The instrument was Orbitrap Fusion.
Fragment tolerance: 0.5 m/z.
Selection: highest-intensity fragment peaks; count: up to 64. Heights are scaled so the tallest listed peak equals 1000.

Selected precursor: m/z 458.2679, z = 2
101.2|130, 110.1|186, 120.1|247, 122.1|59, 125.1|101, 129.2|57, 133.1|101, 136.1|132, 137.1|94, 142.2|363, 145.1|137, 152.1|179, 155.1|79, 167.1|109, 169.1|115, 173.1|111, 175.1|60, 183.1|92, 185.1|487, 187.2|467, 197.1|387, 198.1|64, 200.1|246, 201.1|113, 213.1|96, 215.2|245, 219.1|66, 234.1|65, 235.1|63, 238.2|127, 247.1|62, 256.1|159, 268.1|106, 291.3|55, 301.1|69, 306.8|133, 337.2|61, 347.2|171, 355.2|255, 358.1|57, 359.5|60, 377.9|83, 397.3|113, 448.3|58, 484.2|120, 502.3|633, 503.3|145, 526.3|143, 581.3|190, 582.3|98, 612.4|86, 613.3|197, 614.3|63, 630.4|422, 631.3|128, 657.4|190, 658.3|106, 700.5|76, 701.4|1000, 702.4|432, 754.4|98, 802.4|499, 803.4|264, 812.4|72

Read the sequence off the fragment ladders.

Precursor (2+) at m/z 458.2679: neutral mass 914.521 Da.

y series, C-terminal end first, starting from the mass of water plus a proton (19.018):
y? 185.1: +166.1 = an unassigned stretch
y? 256.1: +71.0 = A
y? 355.2: +99.1 = V
y? 502.3: +147.1 = F
y? 630.4: +128.1 = K/Q
y? 701.4: +71.0 = A
y? 802.4: +101.0 = T
Last y ion to MH+: 113.1 = L/I

Together the steps give LTA(K/Q)FVA{166.1}, with each open stretch written as its mass. Leu and Ile weigh the same, so both are written L.

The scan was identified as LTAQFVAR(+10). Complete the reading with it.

166.1 = R(+10) (calculated 166.109)
Its calculated mass is 914.521 Da, and the precursor gives 914.521.

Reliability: confident, 99%
Fragment annotation: y6 = 701.4 | y4 = 502.3 | y7 = 802.4 | y1 = 185.1 | a2 = 187.2 | y6 13C = 702.4 | y5 = 630.4 | b2-H2O = 197.1 | y7 13C = 803.4 | y3 = 355.2 | imm. F = 120.1 | b2 = 215.2 | y5-NH3 = 613.3 | y2 = 256.1 | y4 13C = 503.3 | y5 13C = 631.3 | y2-H2O = 238.2 | b4-NH3 = 397.3 | y1-H2O = 167.1 | b3-H2O = 268.1 | y5-NH3 13C = 614.3 | y3-H2O = 337.2